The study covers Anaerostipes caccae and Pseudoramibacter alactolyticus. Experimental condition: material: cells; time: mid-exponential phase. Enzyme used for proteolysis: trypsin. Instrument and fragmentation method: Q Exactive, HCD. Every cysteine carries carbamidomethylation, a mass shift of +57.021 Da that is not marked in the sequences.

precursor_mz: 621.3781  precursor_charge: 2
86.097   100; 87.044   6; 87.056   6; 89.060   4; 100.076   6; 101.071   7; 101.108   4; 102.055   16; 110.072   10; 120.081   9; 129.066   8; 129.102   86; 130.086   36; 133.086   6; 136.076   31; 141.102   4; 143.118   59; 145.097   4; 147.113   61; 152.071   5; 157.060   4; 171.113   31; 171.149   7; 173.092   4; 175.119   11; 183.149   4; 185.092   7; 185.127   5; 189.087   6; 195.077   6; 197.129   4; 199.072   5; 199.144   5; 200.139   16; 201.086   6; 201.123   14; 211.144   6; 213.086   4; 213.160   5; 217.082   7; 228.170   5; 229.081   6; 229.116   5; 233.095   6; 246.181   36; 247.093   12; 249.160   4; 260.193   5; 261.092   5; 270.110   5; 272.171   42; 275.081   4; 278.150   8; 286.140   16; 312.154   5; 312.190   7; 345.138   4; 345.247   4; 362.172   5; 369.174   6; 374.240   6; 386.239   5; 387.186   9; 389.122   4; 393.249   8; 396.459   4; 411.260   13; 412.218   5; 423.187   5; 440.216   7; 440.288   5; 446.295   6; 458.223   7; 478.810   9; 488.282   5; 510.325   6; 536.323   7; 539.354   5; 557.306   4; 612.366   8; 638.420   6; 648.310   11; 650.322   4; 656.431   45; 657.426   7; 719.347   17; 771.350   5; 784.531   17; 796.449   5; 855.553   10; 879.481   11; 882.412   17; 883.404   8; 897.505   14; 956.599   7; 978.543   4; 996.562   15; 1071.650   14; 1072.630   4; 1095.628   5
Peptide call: GLDTAKPLTVVK
Match probability: 99%
Other candidates: none found
PTMs: none
Formula: C56H100N14O17
Precursor error: +2.1 ppm
Explained intensity: 65%
Bonds covered: 9 of 11
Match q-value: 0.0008
Protein: Ion-translocating oxidoreductase complex subunit G (rnfG, E6MFT0)
Protein's organism: Pseudoramibacter alactolyticus
Precursor neutral mass: 1240.742 Da
Peak labels:
86.097 immonium L/I
129.102 y1-H2O
147.113 y1
143.118 a2
656.431 y6
130.086 y1-NH3
246.181 y2
171.113 b2
784.531 y7
200.139 int AK
286.140 b3
996.562 b10
1071.650 y10
897.505 b9
201.123 int TV
411.260 int PLTV
879.481 b9-H2O
855.553 y8
478.810 y9(2+)
387.186 b4
612.366 prec-H2O(2+)
312.190 int PLT
440.216 b5-H2O
171.149 int VV-CO
956.599 y9
458.223 b5
217.082 int DT
536.323 y10(2+)
446.295 y4
510.325 int PLTVV
189.087 int DT-CO
369.174 b4-H2O
211.144 int PL
638.420 y6-H2O
228.170 y2-H2O
199.144 int VV
1095.628 b11
796.449 b8
440.288 int KPLT
199.072 int DT-H2O
229.116 int LD
183.149 int PL-CO
173.092 int TA
345.247 y3
978.543 b10-H2O
145.097 int TA-CO
101.108 immonium K